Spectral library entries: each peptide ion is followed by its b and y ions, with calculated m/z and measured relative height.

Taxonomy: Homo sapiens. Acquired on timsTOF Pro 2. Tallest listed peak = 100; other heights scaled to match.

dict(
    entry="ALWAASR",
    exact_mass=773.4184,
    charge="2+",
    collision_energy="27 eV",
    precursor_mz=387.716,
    peaks=[
    (333.188,40,"y_3"),
    (371.208,28,"b_3"),
    (404.225,38,"y_4"),
    (442.245,26,"b_4"),
    (590.305,100,"y_5"),
    (703.389,17,"y_6")
]
)

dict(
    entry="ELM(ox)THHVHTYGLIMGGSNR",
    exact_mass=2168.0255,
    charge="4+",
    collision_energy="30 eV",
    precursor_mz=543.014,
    peaks=[
    (245.622,51,"y_5²⁺"),
    (376.194,14,"y_3"),
    (433.215,36,"y_4"),
    (490.237,100,"y_5"),
    (501.235,35,"b_8²⁺"),
    (551.759,26,"b_9²⁺"),
    (621.277,59,"y_6"),
    (628.276,17,"b_5"),
    (633.290,8,"b_10²⁺"),
    (661.801,43,"b_11²⁺"),
    (718.343,26,"b_12²⁺"),
    (765.335,14,"b_6"),
    (774.885,17,"b_13²⁺"),
    (864.403,19,"b_7")
]
)

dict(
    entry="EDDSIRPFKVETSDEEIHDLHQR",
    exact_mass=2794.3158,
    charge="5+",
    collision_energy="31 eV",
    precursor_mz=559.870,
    peaks=[
    (220.622,44,"y_3²⁺"),
    (403.207,61,"y_6²⁺"),
    (440.236,52,"y_3"),
    (447.136,26,"b_4"),
    (459.749,6,"y_7²⁺"),
    (524.270,32,"y_8²⁺"),
    (553.320,55,"y_4"),
    (588.791,52,"y_9²⁺"),
    (594.306,82,"b_10²⁺"),
    (646.305,100,"y_10²⁺"),
    (668.347,32,"y_5"),
    (689.821,64,"y_11²⁺"),
    (716.321,83,"b_6"),
    (740.345,60,"y_12²⁺"),
    (804.866,48,"y_13²⁺"),
    (805.406,50,"y_6"),
    (810.381,6,"b_14²⁺"),
    (854.400,60,"y_14²⁺"),
    (918.490,26,"y_7"),
    (960.442,38,"b_8"),
    (1047.533,32,"y_8"),
    (1064.495,6,"b_18²⁺"),
    (1176.576,36,"y_9"),
    (1333.644,6,"y_22²⁺"),
    (1479.682,6,"y_12")
]
)

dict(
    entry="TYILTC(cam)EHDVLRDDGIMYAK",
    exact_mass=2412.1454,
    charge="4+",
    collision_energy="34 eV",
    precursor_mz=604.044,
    peaks=[
    (265.118,61,"b_2"),
    (378.202,59,"b_3"),
    (381.213,63,"y_3"),
    (512.254,37,"y_4"),
    (640.837,74,"y_11²⁺"),
    (673.326,70,"b_11²⁺"),
    (682.359,48,"y_6"),
    (698.350,62,"y_12²⁺"),
    (752.365,33,"b_6"),
    (766.880,100,"y_13²⁺"),
    (797.386,35,"y_7"),
    (831.401,85,"y_14²⁺"),
    (911.417,55,"y_15²⁺"),
    (912.413,51,"y_8"),
    (951.457,37,"b_16²⁺"),
    (961.940,54,"y_16²⁺"),
    (1018.466,79,"b_8"),
    (1018.482,57,"y_17²⁺"),
    (1075.024,72,"y_18²⁺"),
    (1395.694,40,"y_12")
]
)

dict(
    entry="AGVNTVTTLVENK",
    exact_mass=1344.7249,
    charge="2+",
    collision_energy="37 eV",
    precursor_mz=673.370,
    peaks=[
    (228.134,8,"b_3"),
    (261.156,2,"y_2"),
    (342.177,5,"b_4"),
    (390.198,24,"y_3"),
    (443.225,16,"b_5"),
    (489.267,10,"y_4"),
    (542.293,9,"b_6"),
    (602.351,6,"y_5"),
    (643.341,10,"b_7"),
    (703.398,21,"y_6"),
    (744.389,3,"b_8"),
    (804.446,100,"y_7"),
    (857.473,3,"b_9"),
    (903.515,20,"y_8"),
    (956.541,2,"b_10"),
    (1004.562,15,"y_9"),
    (1085.584,3,"b_11"),
    (1118.605,15,"y_10"),
    (1199.627,2,"b_12"),
    (1217.674,3,"y_11"),
    (1274.695,3,"y_12")
]
)

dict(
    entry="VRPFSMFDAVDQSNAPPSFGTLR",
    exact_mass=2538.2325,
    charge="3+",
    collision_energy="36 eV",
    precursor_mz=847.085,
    peaks=[
    (389.251,69,"y_3"),
    (437.743,64,"y_8²⁺"),
    (473.261,49,"y_9²⁺"),
    (526.255,87,"b_9²⁺"),
    (593.341,100,"y_5"),
    (797.870,60,"b_14²⁺"),
    (833.388,95,"b_15²⁺"),
    (865.439,37,"b_7"),
    (874.478,80,"y_8"),
    (980.466,71,"b_8"),
    (1051.503,24,"b_9"),
    (1059.558,32,"y_10"),
    (1142.539,69,"y_21²⁺"),
    (1146.590,36,"y_11"),
    (1150.571,46,"b_10"),
    (1265.598,41,"b_11"),
    (1274.649,18,"y_12"),
    (1393.657,41,"b_12"),
    (1488.744,21,"y_14")
]
)

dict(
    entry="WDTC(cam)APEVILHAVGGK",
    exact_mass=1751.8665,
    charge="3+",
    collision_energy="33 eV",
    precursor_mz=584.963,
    peaks=[
    (261.156,22,"y_3"),
    (302.114,20,"b_2"),
    (360.224,20,"y_4"),
    (397.748,40,"y_8²⁺"),
    (431.261,33,"y_5"),
    (447.282,29,"y_9²⁺"),
    (560.330,100,"y_11²⁺"),
    (568.320,22,"y_6"),
    (595.848,18,"y_12²⁺"),
    (634.229,20,"b_5"),
    (675.864,26,"y_13²⁺"),
    (681.404,37,"y_7"),
    (726.387,26,"y_14²⁺"),
    (731.282,34,"b_6"),
    (783.901,19,"y_15²⁺"),
    (794.488,29,"y_8"),
    (860.324,28,"b_7"),
    (893.557,34,"y_9"),
    (959.393,17,"b_8"),
    (1022.599,17,"y_10"),
    (1119.652,43,"y_11"),
    (1190.689,25,"y_12"),
    (1350.720,10,"y_13")
]
)

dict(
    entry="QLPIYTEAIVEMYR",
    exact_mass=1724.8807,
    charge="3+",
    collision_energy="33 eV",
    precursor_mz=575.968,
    peaks=[
    (338.182,45,"y_2"),
    (349.171,36,"y_5²⁺"),
    (469.223,52,"y_3"),
    (598.265,20,"y_4"),
    (615.350,48,"b_5"),
    (697.334,100,"y_5"),
    (716.398,61,"b_6"),
    (799.418,63,"y_13²⁺"),
    (810.418,60,"y_6"),
    (845.440,36,"b_7"),
    (881.455,38,"y_7"),
    (916.477,45,"b_8"),
    (1010.498,52,"y_8"),
    (1029.562,76,"b_9"),
    (1111.545,26,"y_9"),
    (1551.776,7,"b_13")
]
)